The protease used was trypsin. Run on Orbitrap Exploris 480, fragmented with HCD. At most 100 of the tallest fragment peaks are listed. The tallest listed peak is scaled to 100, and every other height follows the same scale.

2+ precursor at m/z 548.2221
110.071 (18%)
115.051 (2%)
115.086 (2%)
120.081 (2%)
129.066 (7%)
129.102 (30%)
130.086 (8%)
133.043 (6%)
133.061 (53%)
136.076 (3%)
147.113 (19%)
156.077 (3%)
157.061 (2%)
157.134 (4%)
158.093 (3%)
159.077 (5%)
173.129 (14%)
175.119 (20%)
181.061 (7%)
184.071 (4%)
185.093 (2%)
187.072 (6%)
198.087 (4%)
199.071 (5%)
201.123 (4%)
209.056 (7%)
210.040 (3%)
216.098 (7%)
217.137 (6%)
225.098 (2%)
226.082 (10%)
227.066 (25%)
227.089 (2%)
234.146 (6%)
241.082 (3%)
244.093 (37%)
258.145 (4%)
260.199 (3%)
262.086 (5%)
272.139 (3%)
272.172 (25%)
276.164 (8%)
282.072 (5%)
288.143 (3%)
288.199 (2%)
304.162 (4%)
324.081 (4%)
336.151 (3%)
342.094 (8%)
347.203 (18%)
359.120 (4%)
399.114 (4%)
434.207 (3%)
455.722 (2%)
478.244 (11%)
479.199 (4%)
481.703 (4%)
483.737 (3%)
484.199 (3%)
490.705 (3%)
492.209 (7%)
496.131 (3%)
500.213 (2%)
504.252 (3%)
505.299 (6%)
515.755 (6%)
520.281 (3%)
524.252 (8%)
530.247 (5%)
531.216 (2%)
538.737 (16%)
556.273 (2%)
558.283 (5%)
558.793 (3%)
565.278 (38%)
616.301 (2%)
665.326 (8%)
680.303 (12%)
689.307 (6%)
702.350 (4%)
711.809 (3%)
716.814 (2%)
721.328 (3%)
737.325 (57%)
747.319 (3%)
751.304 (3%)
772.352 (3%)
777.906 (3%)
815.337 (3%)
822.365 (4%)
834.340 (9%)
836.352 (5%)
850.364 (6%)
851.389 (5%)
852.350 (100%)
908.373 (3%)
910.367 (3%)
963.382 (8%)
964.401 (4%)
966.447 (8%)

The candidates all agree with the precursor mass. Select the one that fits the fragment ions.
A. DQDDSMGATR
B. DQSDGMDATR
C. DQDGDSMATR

C, DQDGDSMATR.

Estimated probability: 99%
Fragment assignments:
158.093,y1-NH3
175.119,y1
216.098,a2
226.082,b2-H2O
227.066,b2-NH3
244.093,b2
276.164,y2
342.094,b3-NH3
347.203,y3
359.120,b3
399.114,b4-NH3
478.244,y4
481.703,y9-H2O^2
490.705,y9^2
565.278,y5
680.303,y6
737.325,y7
834.340,y8-H2O
852.350,y8
963.382,y9-NH3